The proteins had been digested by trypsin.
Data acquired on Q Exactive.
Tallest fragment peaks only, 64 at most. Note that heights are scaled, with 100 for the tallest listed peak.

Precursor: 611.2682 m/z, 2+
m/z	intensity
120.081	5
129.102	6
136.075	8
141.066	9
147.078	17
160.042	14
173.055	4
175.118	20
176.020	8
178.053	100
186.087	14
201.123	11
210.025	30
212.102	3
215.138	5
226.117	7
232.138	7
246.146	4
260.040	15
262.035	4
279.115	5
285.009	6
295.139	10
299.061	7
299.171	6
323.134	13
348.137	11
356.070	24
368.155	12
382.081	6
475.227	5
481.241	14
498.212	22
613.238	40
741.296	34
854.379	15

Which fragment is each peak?
imm(Y) at 136.075; y1+ at 175.118; a3+ at 226.117; ANL internal at 299.171; b4+ at 368.155; b5+ at 481.241; y3+ at 498.212; y4+ at 613.238; y5+ at 741.296; y6+ at 854.379

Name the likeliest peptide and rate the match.
(-17.03)-QAANLQDC(+57.02)YR
Reliability: confident